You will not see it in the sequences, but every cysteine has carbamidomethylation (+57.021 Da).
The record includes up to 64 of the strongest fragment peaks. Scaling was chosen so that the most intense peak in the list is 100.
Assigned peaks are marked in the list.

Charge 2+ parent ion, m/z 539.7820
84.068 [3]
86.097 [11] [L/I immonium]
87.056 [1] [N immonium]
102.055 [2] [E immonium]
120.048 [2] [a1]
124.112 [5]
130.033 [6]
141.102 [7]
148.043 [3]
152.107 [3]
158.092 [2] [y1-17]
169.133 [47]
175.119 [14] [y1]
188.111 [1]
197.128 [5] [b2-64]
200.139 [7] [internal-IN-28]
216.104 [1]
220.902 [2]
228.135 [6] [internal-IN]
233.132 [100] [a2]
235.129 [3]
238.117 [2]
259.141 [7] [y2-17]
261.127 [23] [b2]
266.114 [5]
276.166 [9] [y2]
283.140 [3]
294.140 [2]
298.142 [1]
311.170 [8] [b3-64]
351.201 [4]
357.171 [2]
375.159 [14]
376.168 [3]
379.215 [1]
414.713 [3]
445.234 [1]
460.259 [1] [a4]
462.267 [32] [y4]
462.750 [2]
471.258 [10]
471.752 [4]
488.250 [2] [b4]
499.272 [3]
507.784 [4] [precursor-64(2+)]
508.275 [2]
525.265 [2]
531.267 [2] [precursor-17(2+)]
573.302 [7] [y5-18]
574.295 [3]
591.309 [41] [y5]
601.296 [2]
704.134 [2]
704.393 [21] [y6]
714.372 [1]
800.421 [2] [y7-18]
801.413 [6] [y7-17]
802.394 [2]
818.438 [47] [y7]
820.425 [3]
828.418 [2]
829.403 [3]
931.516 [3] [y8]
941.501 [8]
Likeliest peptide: M[Oxidation]INIESVTR
Conf.: 99%
Calculated monoisotopic mass: 1077.5488 Da | Error: +0.6 ppm | Matched intensity: 68% | Backbone bonds with an ion: 7 of 8 | From protein: Septation ring formation regulator EzrA (ezrA, Q97RK0) | Observed mass: 1077.549 Da | Order not fixed by the main ion series: S6-V7

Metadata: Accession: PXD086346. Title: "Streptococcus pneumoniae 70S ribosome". Species sampled: Streptococcus pneumoniae TIGR4. Conditions of this sample: strain: TIGR4; material: purified 70S ribosome; genotype: wild type; extract: in-gel trypsin digest, three gel slices. Cleavage enzyme: trypsin. Instrument | Q Exactive HF.